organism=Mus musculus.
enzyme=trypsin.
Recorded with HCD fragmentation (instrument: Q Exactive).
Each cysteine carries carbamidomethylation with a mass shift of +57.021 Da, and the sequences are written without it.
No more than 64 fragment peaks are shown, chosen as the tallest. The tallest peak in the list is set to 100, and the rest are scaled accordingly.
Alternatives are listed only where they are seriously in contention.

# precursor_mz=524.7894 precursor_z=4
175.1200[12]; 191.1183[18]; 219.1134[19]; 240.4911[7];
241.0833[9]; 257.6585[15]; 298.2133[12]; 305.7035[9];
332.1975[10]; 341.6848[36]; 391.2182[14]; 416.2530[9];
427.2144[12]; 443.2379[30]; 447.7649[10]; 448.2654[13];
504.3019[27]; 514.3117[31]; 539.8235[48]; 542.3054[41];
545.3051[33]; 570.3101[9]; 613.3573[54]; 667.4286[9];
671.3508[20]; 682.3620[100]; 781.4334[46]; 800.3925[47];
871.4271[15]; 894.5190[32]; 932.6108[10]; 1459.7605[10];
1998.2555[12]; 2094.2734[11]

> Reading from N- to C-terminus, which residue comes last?
Arginine, R.

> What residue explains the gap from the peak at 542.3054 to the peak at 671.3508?
The step is 129.0454; glutamate (E) has residue mass 129.0426 and matches it.

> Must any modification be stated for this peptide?
The answer is no.

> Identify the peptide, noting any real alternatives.
1. TRQGVEEAFALLVHEIQR | 0.99

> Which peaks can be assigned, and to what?
175.1200 (y1) | 191.1183 (internal AF-28) | 219.1134 (internal AF) | 298.2133 (internal ALL) | 332.1975 (internal FAL) | 341.6848 (y5(2+)) | 391.2182 (y6(2+)) | 427.2144 (b8-18(2+)) | 443.2379 (b4) | 447.7649 (y7(2+)) | 504.3019 (y8(2+)) | 514.3117 (a5) | 539.8235 (y9(2+)) | 542.3054 (b5) | 545.3051 (y4) | 613.3573 (y10(2+)) | 671.3508 (b6) | 682.3620 (y5) | 781.4334 (y6) | 800.3925 (b7) | 871.4271 (b8) | 894.5190 (y7)

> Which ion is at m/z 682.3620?
That peak, m/z 682.3620, is y5: the last 5 residues (HEIQR), charge 1+.

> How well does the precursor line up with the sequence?
The expected m/z is 524.7866, making the error +5.3 ppm.

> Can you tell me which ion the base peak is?
m/z 682.3620 is due to y5, that is, the last 5 residues (HEIQR), charge 1+.

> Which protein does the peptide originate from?
GTPase ERas (Eras, Q7TN89), residues 184 to 201.